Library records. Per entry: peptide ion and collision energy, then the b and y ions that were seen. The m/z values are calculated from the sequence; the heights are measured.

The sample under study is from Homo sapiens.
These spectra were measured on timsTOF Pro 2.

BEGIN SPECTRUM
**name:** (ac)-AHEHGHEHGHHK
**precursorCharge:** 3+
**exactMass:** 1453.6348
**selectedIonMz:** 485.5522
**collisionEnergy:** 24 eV
m/z,I,ion
654.772,1.000,b_11++
538.250,0.925,y_9++
308.159,0.801,y_5++
744.354,0.665,y_6+
938.434,0.651,y_8+
441.210,0.541,y_7++
574.237,0.500,b_5+
1075.493,0.500,y_9+
615.311,0.411,y_5+
840.338,0.322,b_7+
977.397,0.274,b_8+
END SPECTRUM

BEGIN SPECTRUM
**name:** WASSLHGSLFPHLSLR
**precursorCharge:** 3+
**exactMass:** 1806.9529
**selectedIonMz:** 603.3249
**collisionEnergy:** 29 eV
m/z,I,ion
375.235,1.000,y_3+
488.319,0.936,y_4+
361.719,0.791,y_6++
811.444,0.779,y_15++
632.352,0.657,y_11++
722.431,0.616,y_6+
1263.696,0.616,y_11+
563.822,0.488,y_10++
982.583,0.465,y_8+
760.886,0.448,b_14++
625.378,0.424,y_5+
732.410,0.419,y_13++
939.468,0.384,b_9+
545.272,0.360,b_5+
1086.537,0.302,b_10+
775.926,0.262,y_14++
1126.637,0.244,y_10+
688.893,0.052,y_12++
1621.881,0.052,y_15+
END SPECTRUM

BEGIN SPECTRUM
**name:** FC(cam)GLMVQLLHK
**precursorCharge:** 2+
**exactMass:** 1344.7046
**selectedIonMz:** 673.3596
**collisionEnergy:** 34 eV
m/z,I,ion
478.212,1.000,b_4+
284.172,0.982,y_2+
868.507,0.955,y_7+
1038.613,0.919,y_9+
638.398,0.865,y_5+
397.256,0.829,y_3+
737.467,0.802,y_6+
365.128,0.685,b_3+
510.340,0.567,y_4+
609.252,0.514,b_5+
1198.644,0.514,y_10+
949.463,0.504,b_8+
981.591,0.496,y_8+
308.106,0.469,b_2+
END SPECTRUM

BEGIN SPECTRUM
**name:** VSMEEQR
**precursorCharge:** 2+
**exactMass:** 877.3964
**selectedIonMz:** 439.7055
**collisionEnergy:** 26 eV
m/z,I,ion
692.303,1.000,y_5+
303.178,0.820,y_2+
779.335,0.705,y_6+
432.220,0.596,y_3+
561.263,0.426,y_4+
END SPECTRUM

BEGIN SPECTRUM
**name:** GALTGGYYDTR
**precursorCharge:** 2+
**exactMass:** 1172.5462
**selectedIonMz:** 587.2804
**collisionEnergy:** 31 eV
m/z,I,ion
831.363,1.000,y_7+
932.411,0.910,y_8+
554.257,0.881,y_4+
774.342,0.848,y_6+
276.167,0.780,y_2+
391.194,0.717,y_3+
400.219,0.616,b_5+
717.320,0.548,y_5+
343.198,0.407,b_4+
END SPECTRUM

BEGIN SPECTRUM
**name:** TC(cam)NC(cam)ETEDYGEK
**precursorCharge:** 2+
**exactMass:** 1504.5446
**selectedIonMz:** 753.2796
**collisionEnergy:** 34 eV
m/z,I,ion
333.177,1.000,y_3+
496.240,0.984,y_4+
766.249,0.943,b_6+
1244.474,0.814,y_10+
841.357,0.798,y_7+
262.086,0.726,b_2+
740.310,0.726,y_6+
1173.382,0.702,b_9+
276.155,0.661,y_2+
1130.431,0.645,y_9+
895.292,0.524,b_7+
970.400,0.387,y_8+
665.202,0.306,b_5+
536.159,0.202,b_4+
END SPECTRUM

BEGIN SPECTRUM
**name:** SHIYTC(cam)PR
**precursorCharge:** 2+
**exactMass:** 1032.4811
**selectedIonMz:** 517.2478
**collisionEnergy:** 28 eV
m/z,I,ion
696.313,1.000,y_5+
225.098,0.836,b_2+
432.202,0.836,y_3+
533.250,0.798,y_4+
809.397,0.776,y_6+
338.182,0.567,b_3+
762.324,0.403,b_6+
END SPECTRUM

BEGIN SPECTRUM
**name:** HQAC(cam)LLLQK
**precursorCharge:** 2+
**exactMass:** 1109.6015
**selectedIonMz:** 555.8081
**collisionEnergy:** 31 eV
m/z,I,ion
723.361,1.000,b_6+
845.491,0.472,y_7+
964.503,0.456,b_8+
610.277,0.396,b_5+
614.424,0.380,y_5+
836.445,0.316,b_7+
266.125,0.280,b_2+
337.162,0.280,b_3+
388.255,0.256,y_3+
497.193,0.228,b_4+
501.340,0.224,y_4+
973.550,0.172,y_8+
END SPECTRUM

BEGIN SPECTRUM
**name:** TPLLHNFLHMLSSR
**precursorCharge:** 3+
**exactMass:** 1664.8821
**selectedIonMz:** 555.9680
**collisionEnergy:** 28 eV
m/z,I,ion
782.924,1.000,y_13++
412.227,0.876,b_7++
823.446,0.687,b_7+
677.856,0.615,y_11++
730.366,0.609,y_6+
734.398,0.568,y_12++
365.687,0.503,y_6++
621.314,0.491,y_10++
593.308,0.450,y_5+
843.451,0.367,y_7+
1104.562,0.355,y_9+
990.519,0.331,y_8+
462.267,0.172,y_4+
END SPECTRUM

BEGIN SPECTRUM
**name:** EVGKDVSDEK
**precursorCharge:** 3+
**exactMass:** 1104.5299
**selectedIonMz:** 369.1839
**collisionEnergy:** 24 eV
m/z,I,ion
391.182,1.000,y_3+
410.706,0.682,y_7++
480.219,0.682,b_9++
439.217,0.624,y_8++
276.155,0.605,y_2+
692.310,0.605,y_6+
478.214,0.529,y_4+
577.283,0.427,y_5+
877.426,0.198,y_8+
END SPECTRUM